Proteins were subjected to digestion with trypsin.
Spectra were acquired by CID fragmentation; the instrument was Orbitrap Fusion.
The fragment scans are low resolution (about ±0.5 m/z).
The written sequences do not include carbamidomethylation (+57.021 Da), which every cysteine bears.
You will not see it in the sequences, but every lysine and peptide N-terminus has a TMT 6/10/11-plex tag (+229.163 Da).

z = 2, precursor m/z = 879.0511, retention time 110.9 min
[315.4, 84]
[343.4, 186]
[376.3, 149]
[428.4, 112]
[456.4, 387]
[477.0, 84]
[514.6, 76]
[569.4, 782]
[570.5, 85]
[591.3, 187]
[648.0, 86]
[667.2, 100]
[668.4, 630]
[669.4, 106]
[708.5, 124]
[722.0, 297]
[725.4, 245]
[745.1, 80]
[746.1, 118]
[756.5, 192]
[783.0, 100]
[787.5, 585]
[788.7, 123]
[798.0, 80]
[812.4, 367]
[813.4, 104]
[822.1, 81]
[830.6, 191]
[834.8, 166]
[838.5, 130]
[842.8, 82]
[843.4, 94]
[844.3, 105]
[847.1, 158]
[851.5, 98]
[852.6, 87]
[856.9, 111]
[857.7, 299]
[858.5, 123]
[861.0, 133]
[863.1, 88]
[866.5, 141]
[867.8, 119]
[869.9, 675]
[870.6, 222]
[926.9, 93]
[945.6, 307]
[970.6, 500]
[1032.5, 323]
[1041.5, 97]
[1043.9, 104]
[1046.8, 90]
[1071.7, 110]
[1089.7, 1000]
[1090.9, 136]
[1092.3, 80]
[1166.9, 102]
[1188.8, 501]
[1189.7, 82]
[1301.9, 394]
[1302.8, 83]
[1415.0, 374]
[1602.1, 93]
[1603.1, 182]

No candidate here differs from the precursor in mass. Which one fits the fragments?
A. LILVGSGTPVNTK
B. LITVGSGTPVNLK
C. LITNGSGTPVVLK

Answer A: LILVGSGTPVNTK. How many b and y ions match? 19 for A, 6 for B and 5 for C.

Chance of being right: 99%
Labelled peaks: 376.3 [y1], 591.3 [y3], 787.5 [y5], 945.6 [y7], 1032.5 [y8], 1089.7 [y9], 1188.8 [y10], 1301.9 [y11], 1415.0 [y12], 343.4 [b1], 456.4 [b2], 569.4 [b3], 668.4 [b4], 725.4 [b5], 812.4 [b6], 970.6 [b8], 1166.9 [b10], 1071.7 [y9-H2O], 851.5 [b7-H2O], 315.4 [a1], 428.4 [a2], 869.9 [precursor-H2O 2+], 570.5 [b3 iso1], 669.4 [b4 iso1], 788.7 [y5 iso1], 813.4 [b6 iso1], 1090.9 [y9 iso1], 1189.7 [y10 iso1], 1302.8 [y11 iso1]